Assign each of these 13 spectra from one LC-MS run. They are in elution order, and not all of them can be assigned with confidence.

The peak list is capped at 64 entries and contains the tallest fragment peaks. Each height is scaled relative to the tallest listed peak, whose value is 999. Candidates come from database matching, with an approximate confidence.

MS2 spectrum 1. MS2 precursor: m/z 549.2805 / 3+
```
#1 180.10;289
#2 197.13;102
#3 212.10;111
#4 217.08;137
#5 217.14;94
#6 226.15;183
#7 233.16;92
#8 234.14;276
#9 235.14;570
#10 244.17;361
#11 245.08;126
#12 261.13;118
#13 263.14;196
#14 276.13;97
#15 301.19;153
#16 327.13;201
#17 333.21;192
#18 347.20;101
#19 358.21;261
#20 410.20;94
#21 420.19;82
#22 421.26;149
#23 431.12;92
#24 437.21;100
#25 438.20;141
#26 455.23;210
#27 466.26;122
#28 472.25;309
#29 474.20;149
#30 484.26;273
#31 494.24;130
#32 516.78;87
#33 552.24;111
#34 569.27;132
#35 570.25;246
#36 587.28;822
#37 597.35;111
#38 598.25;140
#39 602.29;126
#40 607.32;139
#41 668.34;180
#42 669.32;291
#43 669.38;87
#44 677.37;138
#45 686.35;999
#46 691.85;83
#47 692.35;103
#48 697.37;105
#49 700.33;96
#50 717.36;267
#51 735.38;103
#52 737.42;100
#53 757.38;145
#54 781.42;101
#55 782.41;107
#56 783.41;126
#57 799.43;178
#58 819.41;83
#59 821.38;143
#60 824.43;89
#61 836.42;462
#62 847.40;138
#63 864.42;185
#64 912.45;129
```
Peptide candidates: no reliable match

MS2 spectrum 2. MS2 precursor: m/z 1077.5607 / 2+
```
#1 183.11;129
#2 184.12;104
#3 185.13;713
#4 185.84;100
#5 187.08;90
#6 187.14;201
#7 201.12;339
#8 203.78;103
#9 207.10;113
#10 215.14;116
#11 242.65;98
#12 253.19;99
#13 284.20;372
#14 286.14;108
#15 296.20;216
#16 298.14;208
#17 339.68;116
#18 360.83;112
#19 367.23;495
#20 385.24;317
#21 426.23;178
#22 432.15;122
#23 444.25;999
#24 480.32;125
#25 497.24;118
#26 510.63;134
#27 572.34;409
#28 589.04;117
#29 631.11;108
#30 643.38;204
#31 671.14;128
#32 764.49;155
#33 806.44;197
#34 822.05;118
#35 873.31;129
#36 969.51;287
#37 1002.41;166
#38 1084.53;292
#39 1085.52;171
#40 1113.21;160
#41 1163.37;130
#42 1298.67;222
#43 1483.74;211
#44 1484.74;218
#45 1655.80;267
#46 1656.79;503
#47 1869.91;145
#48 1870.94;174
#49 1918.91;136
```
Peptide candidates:
1. AIVTLGDGQTIDYYAKPAEK isolated at M+1 | 0.99
Theoretical neutral mass: 2152.1052 Da
Explained intensity: 69%
Protein's organism: Chlorobaculum tepidum
Explained peaks: 183.11 internal VT-H2O | 185.13 b_2 | 187.14 internal TL-CO | 201.12 internal VT | 215.14 internal TL | 284.20 b_3 | 286.14 internal LGD | 298.14 internal PAE | 367.23 b_4-H2O | 385.24 b_4 | 426.23 y_4-H2O | 444.25 y_4 | 480.32 b_5-H2O | 572.34 y_5 | 643.38 y_6 | 806.44 y_7 | 969.51 y_8 | 1084.53 y_9 | 1298.67 y_11 | 1483.74 y_13 | 1484.74 y_13 13C | 1655.80 y_15 | 1656.79 y_15 13C | 1869.91 y_17

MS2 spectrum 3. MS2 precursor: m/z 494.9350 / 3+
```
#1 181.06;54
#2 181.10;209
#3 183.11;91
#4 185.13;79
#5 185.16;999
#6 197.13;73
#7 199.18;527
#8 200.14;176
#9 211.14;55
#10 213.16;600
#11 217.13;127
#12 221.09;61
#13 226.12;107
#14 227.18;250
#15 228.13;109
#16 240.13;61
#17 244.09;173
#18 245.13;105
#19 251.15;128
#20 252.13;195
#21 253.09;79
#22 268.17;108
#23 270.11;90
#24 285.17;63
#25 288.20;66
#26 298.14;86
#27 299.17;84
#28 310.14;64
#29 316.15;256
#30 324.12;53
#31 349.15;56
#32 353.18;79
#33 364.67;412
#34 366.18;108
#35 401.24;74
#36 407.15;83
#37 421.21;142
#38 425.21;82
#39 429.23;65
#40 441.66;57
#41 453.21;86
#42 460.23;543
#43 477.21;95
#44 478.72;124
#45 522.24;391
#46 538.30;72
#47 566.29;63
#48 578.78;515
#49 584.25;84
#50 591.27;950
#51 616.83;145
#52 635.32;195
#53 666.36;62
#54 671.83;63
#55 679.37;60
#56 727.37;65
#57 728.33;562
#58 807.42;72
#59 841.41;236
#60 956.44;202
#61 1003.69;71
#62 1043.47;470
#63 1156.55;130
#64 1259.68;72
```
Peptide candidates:
1. VLILSDLHMGNGGR isolated at M+1 | 0.99
Theoretical neutral mass: 1480.7820 Da
Explained intensity: 70%
Protein's organism: Chlorobaculum tepidum
Explained peaks: 185.16 a_2 | 199.18 internal LI-CO | 213.16 b_2 | 227.18 internal LI | 251.15 internal LH | 298.14 internal LSD-H2O | 316.15 internal LSD | 364.67 y_7(2+) | 366.18 internal DLH | 421.21 y_8(2+) | 429.23 internal ILSD | 453.21 internal SDLH | 460.23 y_5 | 478.72 y_9(2+) | 522.24 y_10(2+) | 578.78 y_11(2+) | 591.27 y_6 | 616.83 b_12-H2O(2+) | 635.32 y_12(2+) | 728.33 y_7 | 841.41 y_8 | 956.44 y_9 | 1043.47 y_10 | 1156.55 y_11

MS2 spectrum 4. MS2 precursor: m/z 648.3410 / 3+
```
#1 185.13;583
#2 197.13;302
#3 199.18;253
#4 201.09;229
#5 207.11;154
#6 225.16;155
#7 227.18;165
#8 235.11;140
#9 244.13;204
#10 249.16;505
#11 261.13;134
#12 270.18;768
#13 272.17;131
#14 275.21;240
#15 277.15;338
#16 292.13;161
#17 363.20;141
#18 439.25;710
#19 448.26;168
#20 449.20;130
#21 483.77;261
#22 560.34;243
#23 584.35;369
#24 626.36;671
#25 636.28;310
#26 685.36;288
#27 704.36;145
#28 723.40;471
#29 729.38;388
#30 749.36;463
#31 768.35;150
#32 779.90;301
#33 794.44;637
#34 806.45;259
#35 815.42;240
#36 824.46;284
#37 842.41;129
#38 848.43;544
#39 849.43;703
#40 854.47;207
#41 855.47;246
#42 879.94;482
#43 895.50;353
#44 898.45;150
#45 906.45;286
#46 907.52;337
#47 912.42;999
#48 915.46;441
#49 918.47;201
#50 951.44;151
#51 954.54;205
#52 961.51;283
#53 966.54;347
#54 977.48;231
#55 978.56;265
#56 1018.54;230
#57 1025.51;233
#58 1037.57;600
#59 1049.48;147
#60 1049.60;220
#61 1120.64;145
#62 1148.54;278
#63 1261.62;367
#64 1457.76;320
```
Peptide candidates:
1. LAEATPVIVETSIETGYK with a sodium ion in place of a proton (+21.982 Da) (unlocalised) | 0.90
Protein's organism: Chlorobaculum tepidum
Explained peaks: 185.13 b_2 | 729.38 y_13(2+) | 779.90 y_14(2+) | 815.42 y_15(2+) | 879.94 y_16(2+) | 898.45 y_8 | 906.45 y_17-H2O(2+) | 915.46 y_17(2+) | 1049.48 y_9 | 1148.54 y_10 | 1261.62 y_11 | 1457.76 y_13

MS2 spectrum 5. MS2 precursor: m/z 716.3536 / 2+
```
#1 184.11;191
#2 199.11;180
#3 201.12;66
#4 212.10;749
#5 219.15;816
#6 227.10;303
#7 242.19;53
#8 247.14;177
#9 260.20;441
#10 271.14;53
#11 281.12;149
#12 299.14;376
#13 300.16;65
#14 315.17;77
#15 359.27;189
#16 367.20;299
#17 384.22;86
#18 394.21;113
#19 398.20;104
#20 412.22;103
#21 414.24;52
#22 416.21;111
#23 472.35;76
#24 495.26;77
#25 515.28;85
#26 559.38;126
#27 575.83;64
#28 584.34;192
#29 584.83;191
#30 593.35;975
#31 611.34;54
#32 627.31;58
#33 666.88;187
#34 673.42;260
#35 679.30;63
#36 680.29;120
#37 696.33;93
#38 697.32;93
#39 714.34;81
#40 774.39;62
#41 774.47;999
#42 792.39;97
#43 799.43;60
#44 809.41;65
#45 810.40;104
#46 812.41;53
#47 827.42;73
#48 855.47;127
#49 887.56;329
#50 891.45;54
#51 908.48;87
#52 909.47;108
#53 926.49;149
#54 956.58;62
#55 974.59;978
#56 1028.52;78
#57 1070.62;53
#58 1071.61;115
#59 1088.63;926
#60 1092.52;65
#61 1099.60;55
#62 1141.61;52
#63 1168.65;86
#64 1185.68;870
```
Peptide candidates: none found

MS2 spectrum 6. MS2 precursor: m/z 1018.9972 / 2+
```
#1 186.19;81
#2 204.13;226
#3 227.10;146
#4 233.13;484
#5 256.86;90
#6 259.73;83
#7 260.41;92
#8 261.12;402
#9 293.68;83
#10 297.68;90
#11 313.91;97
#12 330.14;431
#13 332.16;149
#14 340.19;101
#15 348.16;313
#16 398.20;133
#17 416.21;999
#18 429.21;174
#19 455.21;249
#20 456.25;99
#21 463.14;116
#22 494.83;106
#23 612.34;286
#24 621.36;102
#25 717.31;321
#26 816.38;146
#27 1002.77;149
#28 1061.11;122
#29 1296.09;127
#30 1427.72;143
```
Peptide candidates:
1. PYSVYPELDFDVPVPDGK | 0.90
Theoretical neutral mass: 2035.9779 Da
Explained intensity: 72%
Protein's organism: Chlorobaculum tepidum
Specificity: one end was not made by the enzyme
Explained peaks: 204.13 y_2 | 227.10 internal PE | 233.13 a_2 | 261.12 b_2 | 330.14 b_3-H2O | 340.19 internal PEL | 348.16 b_3 | 398.20 y_4-H2O | 416.21 y_4 | 429.21 b_4-H2O | 455.21 internal PELD | 612.34 y_6 | 717.31 internal PELDFD | 1427.72 y_13

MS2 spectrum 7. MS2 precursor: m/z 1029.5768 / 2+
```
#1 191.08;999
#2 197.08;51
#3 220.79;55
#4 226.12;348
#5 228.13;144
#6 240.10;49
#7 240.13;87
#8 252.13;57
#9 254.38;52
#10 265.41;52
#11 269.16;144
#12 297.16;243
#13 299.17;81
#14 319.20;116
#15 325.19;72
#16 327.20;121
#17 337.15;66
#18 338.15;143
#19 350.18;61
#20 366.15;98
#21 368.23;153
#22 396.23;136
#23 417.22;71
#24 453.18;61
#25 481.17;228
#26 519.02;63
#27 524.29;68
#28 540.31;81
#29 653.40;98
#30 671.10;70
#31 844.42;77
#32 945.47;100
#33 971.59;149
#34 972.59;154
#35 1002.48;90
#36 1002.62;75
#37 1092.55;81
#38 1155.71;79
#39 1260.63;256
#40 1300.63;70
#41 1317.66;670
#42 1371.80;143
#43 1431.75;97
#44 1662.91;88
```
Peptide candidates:
1. GPAAVQYGSAAIGGVINVITAK isolated at M+1 | 0.90
Theoretical neutral mass: 2056.1317 Da
Explained intensity: 25%
Protein's organism: Chlorobaculum tepidum
Explained peaks: 226.12 b_3 | 269.16 a_4 | 297.16 b_4 | 319.20 y_3 | 368.23 a_5 | 396.23 b_5 | 971.59 y_10 | 972.59 y_10 13C | 1155.71 y_12

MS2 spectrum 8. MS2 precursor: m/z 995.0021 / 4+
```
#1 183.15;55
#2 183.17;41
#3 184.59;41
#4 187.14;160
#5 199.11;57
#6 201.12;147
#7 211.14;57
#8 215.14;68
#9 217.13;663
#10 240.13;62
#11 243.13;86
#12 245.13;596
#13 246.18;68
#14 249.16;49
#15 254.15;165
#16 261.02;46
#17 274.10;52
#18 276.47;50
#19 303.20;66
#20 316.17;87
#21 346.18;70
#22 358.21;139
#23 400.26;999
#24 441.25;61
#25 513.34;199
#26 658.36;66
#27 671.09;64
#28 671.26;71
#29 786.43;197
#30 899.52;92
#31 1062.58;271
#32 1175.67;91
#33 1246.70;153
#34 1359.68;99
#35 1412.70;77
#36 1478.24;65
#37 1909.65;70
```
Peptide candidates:
1. LTPFISSM(+15.99)GSMMAPAFKVDISEDEKAIYLSADIPGVK isolated at M+2 | 0.30
2. LTPFISSMGSMM(+15.99)APAFKVDISEDEKAIYLSADIPGVK isolated at M+2 | 0.30
3. LTPFISSMGSM(+15.99)MAPAFKVDISEDEKAIYLSADIPGVK isolated at M+2 | 0.30
Too few site-determining ions to place the modification firmly.
Protein's organism: Chlorobaculum tepidum
Explained peaks, assuming the first: 183.15 internal IP-CO | 187.14 a_2 | 199.11 internal TP | 201.12 internal IS | 211.14 internal IP | 215.14 b_2 | 217.13 internal PF-CO | 240.13 internal APA | 245.13 internal PF | 246.18 y_2 | 254.15 internal PGV | 274.10 internal SAD | 303.20 y_3 | 316.17 internal PAF | 346.18 internal TPF | 358.21 internal PFI | 400.26 y_4 | 441.25 b_4-H2O | 513.34 y_5 | 658.36 internal PAFKVD | 786.43 y_8 | 899.52 y_9 | 1062.58 y_10 | 1175.67 y_11 | 1246.70 y_12

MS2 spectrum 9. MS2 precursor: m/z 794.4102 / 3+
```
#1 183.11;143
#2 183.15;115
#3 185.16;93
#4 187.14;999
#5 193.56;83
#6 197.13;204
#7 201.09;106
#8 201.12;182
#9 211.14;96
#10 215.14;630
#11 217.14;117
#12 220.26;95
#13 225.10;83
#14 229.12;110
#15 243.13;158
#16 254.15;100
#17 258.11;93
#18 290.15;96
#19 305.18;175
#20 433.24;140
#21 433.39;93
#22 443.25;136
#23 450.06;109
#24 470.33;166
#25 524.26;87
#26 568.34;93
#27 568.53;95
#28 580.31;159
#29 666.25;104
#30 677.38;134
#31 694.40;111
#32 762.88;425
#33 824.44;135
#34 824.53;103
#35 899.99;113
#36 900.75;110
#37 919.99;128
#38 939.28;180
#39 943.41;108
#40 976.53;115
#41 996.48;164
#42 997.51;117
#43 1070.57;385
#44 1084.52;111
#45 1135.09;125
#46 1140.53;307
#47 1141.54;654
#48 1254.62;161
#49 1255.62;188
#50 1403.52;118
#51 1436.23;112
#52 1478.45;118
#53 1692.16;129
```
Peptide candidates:
1. TILDVSGAEQLLGSGDMLFQSAK isolated at M+1 | 0.90
Theoretical neutral mass: 2379.1992 Da
Explained intensity: 43%
Protein's organism: Chlorobaculum tepidum
Explained peaks: 187.14 a_2 | 197.13 b_2-H2O | 201.12 y_2-NH3 | 215.14 b_2 | 258.11 internal GAE | 305.18 y_3 | 433.24 y_4 | 443.25 b_4 | 580.31 y_5 | 824.44 y_7 | 996.48 y_9 | 1140.53 y_11 | 1141.54 y_11 13C

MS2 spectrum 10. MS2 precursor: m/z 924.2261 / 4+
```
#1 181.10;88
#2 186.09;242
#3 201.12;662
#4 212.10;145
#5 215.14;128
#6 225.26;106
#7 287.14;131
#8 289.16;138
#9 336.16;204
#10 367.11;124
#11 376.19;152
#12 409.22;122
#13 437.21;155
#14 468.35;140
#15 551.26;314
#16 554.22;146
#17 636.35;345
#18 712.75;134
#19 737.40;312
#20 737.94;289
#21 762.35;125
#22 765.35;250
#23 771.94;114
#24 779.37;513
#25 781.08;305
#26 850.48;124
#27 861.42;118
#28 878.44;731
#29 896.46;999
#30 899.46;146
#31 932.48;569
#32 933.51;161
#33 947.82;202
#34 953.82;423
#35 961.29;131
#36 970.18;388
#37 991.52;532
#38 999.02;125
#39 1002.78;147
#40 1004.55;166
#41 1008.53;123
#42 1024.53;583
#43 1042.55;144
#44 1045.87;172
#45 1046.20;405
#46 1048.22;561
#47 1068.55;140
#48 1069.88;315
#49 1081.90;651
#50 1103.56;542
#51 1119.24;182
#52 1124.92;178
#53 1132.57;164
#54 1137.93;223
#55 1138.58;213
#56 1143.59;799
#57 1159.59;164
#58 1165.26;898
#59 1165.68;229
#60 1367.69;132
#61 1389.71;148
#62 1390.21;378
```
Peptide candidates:
1. SLGQTAYLPLEDRYTQNREYLIAM(+15.99)ITYALGGR isolated at M+1 | 0.85
Theoretical neutral mass: 3691.8668 Da
Explained intensity: 21%
Protein's organism: Chlorobaculum tepidum
Explained peaks: 201.12 b_2 | 289.16 y_3 | 636.35 y_6 | 737.40 y_7 | 850.48 y_8 | 899.46 b_23(3+) | 933.51 y_9-CH4SO | 953.82 y_24(3+) | 991.52 y_25(3+) | 1004.55 y_10-CH4SO | 1045.87 y_26(3+) | 1046.20 y_26(3+) 13C | 1068.55 y_10

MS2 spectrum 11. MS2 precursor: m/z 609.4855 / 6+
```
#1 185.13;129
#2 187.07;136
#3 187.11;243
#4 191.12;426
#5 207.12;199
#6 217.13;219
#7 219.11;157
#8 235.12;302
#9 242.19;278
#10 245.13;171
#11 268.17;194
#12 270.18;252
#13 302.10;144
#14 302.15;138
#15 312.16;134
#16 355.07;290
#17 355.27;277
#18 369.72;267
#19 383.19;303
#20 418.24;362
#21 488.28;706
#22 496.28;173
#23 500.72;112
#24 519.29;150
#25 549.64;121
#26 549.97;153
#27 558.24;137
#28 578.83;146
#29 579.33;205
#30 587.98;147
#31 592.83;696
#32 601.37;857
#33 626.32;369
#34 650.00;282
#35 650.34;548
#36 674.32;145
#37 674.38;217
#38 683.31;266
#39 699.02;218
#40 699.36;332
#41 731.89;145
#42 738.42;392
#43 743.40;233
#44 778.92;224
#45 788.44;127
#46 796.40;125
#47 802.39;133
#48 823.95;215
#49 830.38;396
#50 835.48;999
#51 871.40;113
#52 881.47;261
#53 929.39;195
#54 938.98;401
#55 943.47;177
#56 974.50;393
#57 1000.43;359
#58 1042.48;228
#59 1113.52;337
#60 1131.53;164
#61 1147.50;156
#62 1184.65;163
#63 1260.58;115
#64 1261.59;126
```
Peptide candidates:
1. LKLPGIDHYFPFGAFADDALDRNELPHIALER isolated at M+1 | 0.99
Theoretical neutral mass: 3649.8682 Da
Explained intensity: 73%
Protein's organism: Chlorobaculum tepidum
Explained peaks: 185.13 internal AL | 187.07 internal AD | 191.12 internal AF-CO | 207.12 internal PH-CO | 217.13 internal FP-CO | 219.11 internal AF | 235.12 internal PH | 242.19 b_2 | 245.13 internal FP | 268.17 internal LPG | 302.10 internal ADD | 302.15 internal PFG | 355.27 b_3 | 369.72 y_6(2+) | 383.19 internal PGID | 418.24 y_7(2+) | 488.28 y_4 | 519.29 b_9(2+) | 549.64 y_14(3+) | 549.97 y_14(3+) 13C | 587.98 y_15(3+) | 592.83 b_10(2+) | 601.37 y_5 | 626.32 y_16(3+) | 650.00 y_17(3+) | 650.34 y_17(3+) 13C | 674.38 y_11(2+) | 683.31 internal PGIDHY | 699.02 y_18(3+) | 699.36 y_18(3+) 13C | 731.89 y_12(2+) | 738.42 y_6 | 743.40 b_13(2+) | 778.92 b_14(2+) | 788.44 y_13(2+) | 823.95 y_14(2+) | 835.48 y_7 | 881.47 y_15(2+) | 938.98 y_16(2+) | 974.50 y_17(2+) | 1184.65 b_10

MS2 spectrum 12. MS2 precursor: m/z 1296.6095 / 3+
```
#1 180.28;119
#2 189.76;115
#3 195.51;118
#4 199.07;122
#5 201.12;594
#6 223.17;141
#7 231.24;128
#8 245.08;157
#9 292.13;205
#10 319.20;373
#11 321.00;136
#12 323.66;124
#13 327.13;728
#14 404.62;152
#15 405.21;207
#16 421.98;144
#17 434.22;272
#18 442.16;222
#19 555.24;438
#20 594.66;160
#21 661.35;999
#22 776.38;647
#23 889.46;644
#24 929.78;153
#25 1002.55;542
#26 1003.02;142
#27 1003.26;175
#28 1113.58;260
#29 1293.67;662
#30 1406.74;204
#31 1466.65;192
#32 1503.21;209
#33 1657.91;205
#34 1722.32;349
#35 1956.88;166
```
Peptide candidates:
1. SLEDPN(+0.98)DIDIIEFREEFGDDMIYQLLDGGLDTAK | 0.70
2. SLEDPNDIDIIEFREEFGDDMIYQLLDGGLDTAK isolated at M+1 | 0.20
Either deamidation, or the instrument picked a heavier isotope.
Protein's organism: Chlorobaculum tepidum
Explained peaks, assuming the first: 201.12 b_2 | 245.08 internal ED | 292.13 internal YQ | 319.20 y_3 | 405.21 internal IYQ | 434.22 y_4 | 661.35 y_7 | 776.38 y_8 | 889.46 y_9 | 1002.55 y_10 | 1113.58 y_11-NH3 | 1293.67 y_12 | 1406.74 y_13 | 1722.32 y_30(2+)

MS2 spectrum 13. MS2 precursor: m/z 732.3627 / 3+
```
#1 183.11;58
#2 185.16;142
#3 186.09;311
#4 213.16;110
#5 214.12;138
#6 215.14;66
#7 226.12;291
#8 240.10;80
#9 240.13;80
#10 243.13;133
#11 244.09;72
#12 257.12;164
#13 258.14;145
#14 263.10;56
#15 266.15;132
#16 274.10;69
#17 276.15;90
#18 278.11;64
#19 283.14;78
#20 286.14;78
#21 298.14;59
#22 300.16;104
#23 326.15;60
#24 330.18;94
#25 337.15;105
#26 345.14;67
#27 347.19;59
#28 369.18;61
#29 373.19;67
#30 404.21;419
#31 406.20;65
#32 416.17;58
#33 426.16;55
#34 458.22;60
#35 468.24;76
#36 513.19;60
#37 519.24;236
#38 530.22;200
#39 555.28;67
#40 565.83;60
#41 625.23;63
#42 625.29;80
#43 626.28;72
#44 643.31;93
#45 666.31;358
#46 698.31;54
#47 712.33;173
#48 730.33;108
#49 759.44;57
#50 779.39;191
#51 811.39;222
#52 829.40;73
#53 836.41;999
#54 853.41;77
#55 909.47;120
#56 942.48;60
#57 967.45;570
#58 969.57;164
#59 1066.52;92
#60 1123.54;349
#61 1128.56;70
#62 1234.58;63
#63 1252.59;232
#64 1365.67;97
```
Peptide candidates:
1. NAASADISVIEGVMGLFDGAEK isolated at M+1 | 0.99
Theoretical neutral mass: 2193.0623 Da
Explained intensity: 74%
Protein's organism: Chlorobaculum tepidum
Explained peaks: 185.16 internal VI-CO | 186.09 b_2 | 213.16 internal VI | 215.14 internal IE-CO | 240.10 b_3-NH3 | 243.13 internal IE | 244.09 internal DGA | 257.12 b_3 | 258.14 y_2-H2O | 263.10 internal FD | 274.10 internal SAD | 276.15 y_2 | 286.14 internal EGV | 300.16 internal ADI | 326.15 b_4-H2O | 345.14 internal ASAD | 347.19 y_3 | 404.21 y_4 | 513.19 b_6-NH3 | 519.24 y_5 | 530.22 b_6 | 625.29 b_7-H2O | 626.28 b_7-NH3 | 643.31 b_7 | 666.31 y_6 | 712.33 b_8-H2O | 730.33 b_8 | 779.39 y_7 | 811.39 b_9-H2O | 829.40 b_9 | 836.41 y_8 | 942.48 b_10 | 967.45 y_9 | 1066.52 y_10 | 1123.54 y_11 | 1234.58 y_12-H2O | 1252.59 y_12 | 1365.67 y_13

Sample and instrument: Organism: Chlorobaculum tepidum TLS. Sample details: material: whole cell lysate; time: 40 hours post incubation. Enzymatic digestion was performed using trypsin. Dissociation method: HCD.